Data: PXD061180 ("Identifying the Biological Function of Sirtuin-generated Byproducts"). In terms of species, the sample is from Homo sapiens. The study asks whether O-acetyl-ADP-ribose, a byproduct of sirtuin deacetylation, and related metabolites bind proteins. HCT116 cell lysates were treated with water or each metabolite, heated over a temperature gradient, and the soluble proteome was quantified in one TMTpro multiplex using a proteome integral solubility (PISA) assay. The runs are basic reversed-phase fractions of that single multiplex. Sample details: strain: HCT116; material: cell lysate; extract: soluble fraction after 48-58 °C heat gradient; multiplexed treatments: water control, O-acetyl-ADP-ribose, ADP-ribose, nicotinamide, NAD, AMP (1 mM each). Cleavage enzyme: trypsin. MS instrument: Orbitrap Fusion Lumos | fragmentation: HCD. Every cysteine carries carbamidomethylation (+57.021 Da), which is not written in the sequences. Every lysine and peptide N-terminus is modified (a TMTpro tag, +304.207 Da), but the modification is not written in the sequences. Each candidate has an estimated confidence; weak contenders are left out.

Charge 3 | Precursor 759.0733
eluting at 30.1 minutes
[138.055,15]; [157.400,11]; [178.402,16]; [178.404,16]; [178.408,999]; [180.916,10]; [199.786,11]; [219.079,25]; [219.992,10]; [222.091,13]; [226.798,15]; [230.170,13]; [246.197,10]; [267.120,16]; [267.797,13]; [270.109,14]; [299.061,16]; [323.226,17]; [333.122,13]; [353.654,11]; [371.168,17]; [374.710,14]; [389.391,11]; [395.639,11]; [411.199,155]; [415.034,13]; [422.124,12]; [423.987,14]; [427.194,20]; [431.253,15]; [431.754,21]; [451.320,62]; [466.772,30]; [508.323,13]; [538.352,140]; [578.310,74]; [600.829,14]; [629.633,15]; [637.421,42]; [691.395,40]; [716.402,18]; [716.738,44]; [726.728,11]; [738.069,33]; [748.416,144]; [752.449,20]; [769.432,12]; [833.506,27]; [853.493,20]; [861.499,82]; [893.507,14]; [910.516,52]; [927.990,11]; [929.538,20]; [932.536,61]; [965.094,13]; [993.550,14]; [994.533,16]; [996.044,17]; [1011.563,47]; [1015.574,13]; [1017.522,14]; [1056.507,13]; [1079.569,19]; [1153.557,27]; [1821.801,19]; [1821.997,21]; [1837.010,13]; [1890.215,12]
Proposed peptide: SADIGIAM[+15.9949]GQTGTDVSK
Conf.: near certain
Modified residues: oxidation on M8; Chemical formula: C83[13C]14H165N21[15N]4O34S; Theoretical neutral mass: 2274.2023 Da; Mass error: -1.8 ppm; Intensity explained: 31%; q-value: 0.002; From protein: Calcium-transporting ATPase type 2C member 2 (ATP2C2, O75185); Protein's organism: Homo sapiens; Stretches of unproven order: S1-D3, G9-Q10
Fragment annotation: 451.32 y(1) +K | 538.35 y(2) +S | 637.42 y(3) +V | 752.45 y(4) +D | 853.49 y(5) +T | 910.52 y(6) +G | 1011.56 y(7) +T | 578.31 b(3) +SAD | 691.40 b(4) +I | 748.42 b(5) +G | 861.50 b(6) +I | 932.54 b(7) +A | 1079.57 b(8) +M[+15.9949] | 993.55 y(7)-H2O | 994.53 y(7)-NH3 | 1015.57 b(8)-CH4SO | 833.51 a(6) | 333.12 int M[+15.9949]GQ